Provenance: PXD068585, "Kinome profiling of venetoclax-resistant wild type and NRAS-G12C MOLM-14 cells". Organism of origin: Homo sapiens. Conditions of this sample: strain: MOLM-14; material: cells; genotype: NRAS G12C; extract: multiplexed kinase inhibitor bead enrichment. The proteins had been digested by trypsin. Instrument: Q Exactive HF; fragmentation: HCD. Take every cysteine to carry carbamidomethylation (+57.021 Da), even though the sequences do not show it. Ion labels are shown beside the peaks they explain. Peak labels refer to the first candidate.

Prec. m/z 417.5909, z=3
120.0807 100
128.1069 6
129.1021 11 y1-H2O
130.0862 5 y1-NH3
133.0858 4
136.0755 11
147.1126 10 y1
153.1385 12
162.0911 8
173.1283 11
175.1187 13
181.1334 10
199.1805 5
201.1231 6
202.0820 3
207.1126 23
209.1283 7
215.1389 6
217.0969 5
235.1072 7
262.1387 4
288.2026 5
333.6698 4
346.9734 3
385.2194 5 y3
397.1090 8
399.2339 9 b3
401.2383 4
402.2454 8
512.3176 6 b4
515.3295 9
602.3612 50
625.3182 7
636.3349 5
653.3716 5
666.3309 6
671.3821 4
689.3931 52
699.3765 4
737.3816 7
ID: RLEILQIHTK
Est. probability: 35%
Lower-ranked matches: another sequence or form, 65%
Precursor neutral mass: 1249.751 Da